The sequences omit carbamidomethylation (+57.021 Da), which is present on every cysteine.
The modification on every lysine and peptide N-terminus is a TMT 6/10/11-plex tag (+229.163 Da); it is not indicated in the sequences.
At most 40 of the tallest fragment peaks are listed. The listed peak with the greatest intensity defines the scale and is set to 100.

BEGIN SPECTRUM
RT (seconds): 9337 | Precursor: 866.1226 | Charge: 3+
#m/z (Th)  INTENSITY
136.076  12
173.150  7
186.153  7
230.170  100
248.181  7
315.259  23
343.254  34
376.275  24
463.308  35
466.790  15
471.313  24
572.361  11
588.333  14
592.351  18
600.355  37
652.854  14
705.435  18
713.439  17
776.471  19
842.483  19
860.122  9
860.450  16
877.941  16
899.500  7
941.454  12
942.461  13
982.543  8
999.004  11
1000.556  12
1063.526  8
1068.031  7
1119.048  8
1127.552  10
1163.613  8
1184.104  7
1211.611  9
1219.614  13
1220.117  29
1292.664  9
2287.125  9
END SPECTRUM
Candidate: LQELEGTYEENERALESK
Estimated confidence: high
Not ruled out: nothing close
Modifications: only the fixed ones
Theoretical neutral mass: 2595.3434 Da
Matched intensity: 84%
Protein: Laminin subunit beta-2 (LAMB2, P55268)
Species: Homo sapiens
Order taken from the database: N11-E12
Fragment annotation: y1 at 376.275, y2 at 463.308, y3 at 592.351, y4 at 705.435, y5 at 776.471, y6^2 at 466.790, y8^2 at 588.333, y9^2 at 652.854, y13^2 at 877.941, y14^2 at 942.461, y15^2 at 999.004, y16^2 at 1063.526, y17^2 at 1127.552, b1 at 343.254, b2 at 471.313, b3 at 600.355, b4 at 713.439, b5 at 842.483, b6 at 899.500, b7 at 1000.556, b8 at 1163.613, b9 at 1292.664, y17-17^2 at 1119.048, b7-18 at 982.543, a1 at 315.259, a3 at 572.361, parent-18^3 at 860.122, parent-17^3 at 860.450, Y immonium at 136.076, intact tag at 230.170

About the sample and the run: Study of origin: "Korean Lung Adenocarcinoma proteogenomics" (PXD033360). The sample originates from Homo sapiens. Sample conditions: material: lung tissue; clinical group: never-smoker lung adenocarcinoma without EGFR or ALK alteration; extract: tryptic peptides, high-pH reversed-phase fraction, global proteome; fraction: 18. Proteolysis was carried out with trypsin. Which instrument and fragmentation? Q Exactive and HCD.